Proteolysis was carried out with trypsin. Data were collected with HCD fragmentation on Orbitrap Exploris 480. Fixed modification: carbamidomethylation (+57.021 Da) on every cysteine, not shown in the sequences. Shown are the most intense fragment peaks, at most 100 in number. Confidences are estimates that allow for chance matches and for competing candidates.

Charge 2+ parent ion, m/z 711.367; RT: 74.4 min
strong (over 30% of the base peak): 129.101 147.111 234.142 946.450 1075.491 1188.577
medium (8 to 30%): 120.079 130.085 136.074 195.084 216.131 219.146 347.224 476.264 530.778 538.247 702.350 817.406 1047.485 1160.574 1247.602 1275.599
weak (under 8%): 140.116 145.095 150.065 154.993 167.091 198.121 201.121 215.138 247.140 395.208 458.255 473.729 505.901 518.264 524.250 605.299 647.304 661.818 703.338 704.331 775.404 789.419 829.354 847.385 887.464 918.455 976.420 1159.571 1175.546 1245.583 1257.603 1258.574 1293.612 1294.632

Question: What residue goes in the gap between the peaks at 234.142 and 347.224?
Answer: The observed gap, 113.082, agrees with the residue mass of leucine or isoleucine (L/I), 113.084.

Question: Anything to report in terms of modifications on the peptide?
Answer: No, nothing to report.

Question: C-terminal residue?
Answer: The residue is lysine (K).

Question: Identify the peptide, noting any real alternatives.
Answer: VFDREGLEELSK [99%]

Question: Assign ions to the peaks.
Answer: b9 (1075.49), y2 (234.14), y1 (147.11), y1-H2O (129.10), b8 (946.45), b10 (1188.58), a10 (1160.57), y3 (347.22), y1-NH3 (130.09), y2-H2O (216.13), b7 (817.41), parent-H2O++ (702.35), b11 (1275.60), a2 (219.15), Imm-F (120.08), y9++ (530.78), b9++ (538.25), y4 (476.26), a11 (1247.60), b11-H2O (1257.60), a8 (918.46), internal-LS (201.12), y11++ (661.82), b8++ (473.73), b5 (647.30), y5 (605.30), b2 (247.14), b4 (518.26), a7 (789.42), y7 (775.40), b6 (704.33), b11-NH3 (1258.57), y4-H2O (458.26)

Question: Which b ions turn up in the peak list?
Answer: b2, b4, b5, b6, b7, b8, b9, b10 and b11.

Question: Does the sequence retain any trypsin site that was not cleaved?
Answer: Yes, 1: after R4.

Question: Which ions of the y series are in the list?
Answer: y1, y2, y3, y4, y5, y7, y9 and y11.

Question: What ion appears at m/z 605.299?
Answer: Assignment for m/z 605.299: y5, i.e. the last 5 residues (EELSK), charge 1+.